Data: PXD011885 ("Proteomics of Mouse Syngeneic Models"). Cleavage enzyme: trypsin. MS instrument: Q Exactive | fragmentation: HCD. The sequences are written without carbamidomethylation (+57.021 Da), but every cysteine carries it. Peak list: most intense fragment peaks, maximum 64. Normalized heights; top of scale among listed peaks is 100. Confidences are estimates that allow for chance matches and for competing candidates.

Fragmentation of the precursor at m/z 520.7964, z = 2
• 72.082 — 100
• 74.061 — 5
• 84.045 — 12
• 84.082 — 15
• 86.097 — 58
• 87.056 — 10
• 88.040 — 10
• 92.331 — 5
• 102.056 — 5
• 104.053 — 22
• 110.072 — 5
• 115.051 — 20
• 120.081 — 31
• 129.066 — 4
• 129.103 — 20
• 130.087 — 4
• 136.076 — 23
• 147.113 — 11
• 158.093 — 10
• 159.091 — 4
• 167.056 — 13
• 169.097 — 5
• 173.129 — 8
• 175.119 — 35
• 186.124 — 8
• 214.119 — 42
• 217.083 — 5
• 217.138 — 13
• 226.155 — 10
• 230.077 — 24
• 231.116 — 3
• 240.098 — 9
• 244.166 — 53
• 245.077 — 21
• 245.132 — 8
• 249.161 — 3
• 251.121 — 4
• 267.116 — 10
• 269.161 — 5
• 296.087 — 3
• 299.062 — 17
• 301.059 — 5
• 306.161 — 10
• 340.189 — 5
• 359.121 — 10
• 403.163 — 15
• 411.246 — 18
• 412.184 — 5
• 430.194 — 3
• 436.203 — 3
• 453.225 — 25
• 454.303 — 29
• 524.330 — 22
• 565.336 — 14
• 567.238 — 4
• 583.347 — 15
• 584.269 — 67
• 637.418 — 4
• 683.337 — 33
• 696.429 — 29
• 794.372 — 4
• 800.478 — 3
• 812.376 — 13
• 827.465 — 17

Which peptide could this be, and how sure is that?
GGVMIEPLPK, 0.99

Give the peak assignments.
147.11 y(1), 244.17 y(2), 454.30 y(4), 583.35 y(5), 696.43 y(6), 827.47 y(7), 115.05 b(2), 214.12 b(3), 129.10 y(1)-H2O, 130.09 y(1)-NH3, 226.16 y(2)-H2O, 565.34 y(5)-H2O, 87.06 a(2), 186.12 a(3), 217.14 int MI-CO, 231.12 int VM, 245.13 int MI, 340.19 int IEP, 72.08 V immonium, 84.05 E-H2O immonium, 84.08 K-NH3 immonium, 86.10 L/I immonium, 102.06 E immonium, 104.05 M immonium
Looks chimeric with: GGDEVMFMR (2+), giving 175.12 y(1), 230.08 b(3), 306.16 y(2), 359.12 b(4), 453.23 y(3), 584.27 y(4), 683.34 y(5), 812.38 y(6)